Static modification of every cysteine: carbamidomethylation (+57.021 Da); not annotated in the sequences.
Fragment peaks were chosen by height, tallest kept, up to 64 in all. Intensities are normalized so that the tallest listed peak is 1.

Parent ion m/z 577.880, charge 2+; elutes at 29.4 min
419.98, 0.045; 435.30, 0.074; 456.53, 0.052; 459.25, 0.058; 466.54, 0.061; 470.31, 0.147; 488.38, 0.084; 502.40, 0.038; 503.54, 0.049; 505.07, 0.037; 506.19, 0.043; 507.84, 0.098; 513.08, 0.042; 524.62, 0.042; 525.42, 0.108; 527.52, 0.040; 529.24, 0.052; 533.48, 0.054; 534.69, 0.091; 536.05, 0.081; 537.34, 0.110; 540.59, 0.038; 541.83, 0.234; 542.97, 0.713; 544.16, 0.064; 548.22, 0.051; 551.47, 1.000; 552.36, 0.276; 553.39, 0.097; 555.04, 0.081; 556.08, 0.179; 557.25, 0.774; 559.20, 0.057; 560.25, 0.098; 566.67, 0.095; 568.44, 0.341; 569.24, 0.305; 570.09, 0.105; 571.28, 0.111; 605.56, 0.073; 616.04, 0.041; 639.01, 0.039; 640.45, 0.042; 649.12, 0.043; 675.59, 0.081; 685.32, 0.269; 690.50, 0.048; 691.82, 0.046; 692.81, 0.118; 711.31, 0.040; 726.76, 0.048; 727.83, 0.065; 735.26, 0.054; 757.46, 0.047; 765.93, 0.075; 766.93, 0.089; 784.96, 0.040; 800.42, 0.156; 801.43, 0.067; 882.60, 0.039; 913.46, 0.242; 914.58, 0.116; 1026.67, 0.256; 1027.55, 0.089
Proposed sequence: KIIDGILLAAK (prob. 90%)
Mods: none; Calculated mass: 1153.7434 Da; Matched intensity: 21%; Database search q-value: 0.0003; Residues whose order the peaks leave open: G5-I6, L7-K11
Fragment assignments:
419.98, 0.045 [unknown]; 435.30, 0.074 [unknown]; 456.53, 0.052 [unknown]; 459.25, 0.058 [unknown]; 466.54, 0.061 [unknown]; 470.31, 0.147 [b4]; 488.38, 0.084 [unknown]; 502.40, 0.038 [unknown]; 503.54, 0.049 [unknown]; 505.07, 0.037 [unknown]; 506.19, 0.043 [unknown]; 507.84, 0.098 [unknown]; 513.08, 0.042 [unknown]; 524.62, 0.042 [unknown]; 525.42, 0.108 [unknown]; 527.52, 0.040 [unknown]; 529.24, 0.052 [unknown]; 533.48, 0.054 [unknown]; 534.69, 0.091 [unknown]; 536.05, 0.081 [unknown]; 537.34, 0.110 [unknown]; 540.59, 0.038 [unknown]; 541.83, 0.234 [unknown]; 542.97, 0.713 [unknown]; 544.16, 0.064 [unknown]; 548.22, 0.051 [unknown]; 551.47, 1.000 [unknown]; 552.36, 0.276 [unknown]; 553.39, 0.097 [unknown]; 555.04, 0.081 [unknown]; 556.08, 0.179 [unknown]; 557.25, 0.774 [unknown]; 559.20, 0.057 [unknown]; 560.25, 0.098 [unknown]; 566.67, 0.095 [unknown]; 568.44, 0.341 [precursor-H2O^2]; 569.24, 0.305 [unknown]; 570.09, 0.105 [unknown]; 571.28, 0.111 [unknown]; 605.56, 0.073 [unknown]; 616.04, 0.041 [unknown]; 639.01, 0.039 [unknown]; 640.45, 0.042 [b6]; 649.12, 0.043 [unknown]; 675.59, 0.081 [unknown]; 685.32, 0.269 [y7]; 690.50, 0.048 [unknown]; 691.82, 0.046 [unknown]; 692.81, 0.118 [unknown]; 711.31, 0.040 [unknown]; 726.76, 0.048 [unknown]; 727.83, 0.065 [unknown]; 735.26, 0.054 [unknown]; 757.46, 0.047 [unknown]; 765.93, 0.075 [unknown]; 766.93, 0.089 [unknown]; 784.96, 0.040 [unknown]; 800.42, 0.156 [y8]; 801.43, 0.067 [y8+i]; 882.60, 0.039 [unknown]; 913.46, 0.242 [y9]; 914.58, 0.116 [y9+i]; 1026.67, 0.256 [y10]; 1027.55, 0.089 [y10+i]

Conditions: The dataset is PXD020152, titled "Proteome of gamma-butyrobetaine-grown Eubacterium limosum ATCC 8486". The specimen is from Eubacterium limosum. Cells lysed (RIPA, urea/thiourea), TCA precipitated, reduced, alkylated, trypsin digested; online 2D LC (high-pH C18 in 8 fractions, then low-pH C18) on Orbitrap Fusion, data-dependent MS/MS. Conditions of this sample: strain: ATCC 8486; genome: CP019962.1; material: cells; treatment: gamma-butyrobetaine as growth substrate; dose: 50 mM; medium: defined anaerobic low salt medium. Digest: trypsin. The instrument used was Orbitrap Fusion. Fragments were measured at unit resolution, so match them within 0.5 m/z.